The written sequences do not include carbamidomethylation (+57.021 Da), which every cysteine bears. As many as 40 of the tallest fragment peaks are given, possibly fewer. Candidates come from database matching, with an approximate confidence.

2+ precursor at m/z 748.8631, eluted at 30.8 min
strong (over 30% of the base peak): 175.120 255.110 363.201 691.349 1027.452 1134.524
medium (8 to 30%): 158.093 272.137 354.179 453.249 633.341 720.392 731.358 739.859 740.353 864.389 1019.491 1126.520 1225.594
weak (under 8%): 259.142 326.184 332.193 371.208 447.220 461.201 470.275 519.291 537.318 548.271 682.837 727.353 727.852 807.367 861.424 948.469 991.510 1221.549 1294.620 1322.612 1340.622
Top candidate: DRVVYGGNSADSTR
Probability correct: 0.99
PTMs: none
Formula: C60H97N21O24
Theoretical neutral mass: 1495.7015 Da
Intensity explained: 89%
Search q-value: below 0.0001
Fragment annotation:
y13(2+) 691.349
y3 363.201
b11 1134.524
y1 175.120
b2-NH3 255.110
y10 1027.452
p-NH3(2+) 740.353
y9 864.389
b3-NH3 354.179
y11 1126.520
y12 1225.594
p-H2O(2+) 739.859
b2 272.137
b10 1019.491
y1-NH3 158.093
b5 633.341
b4-NH3 453.249
y2-NH3 259.142
b4 470.275
b12 1221.549
b13 1322.612
a13 1294.620
y13-NH3(2+) 682.837
y4-NH3 461.201
b3 371.208
b8 861.424
b9 948.469
y8 807.367

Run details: Derived from Bombyx mori. Conditions of this sample: material: whole animal; time: egg, freshly laid (white); stage: egg. Protein cleavage by trypsin. MS instrument: Orbitrap Exploris 480 | fragmentation: HCD.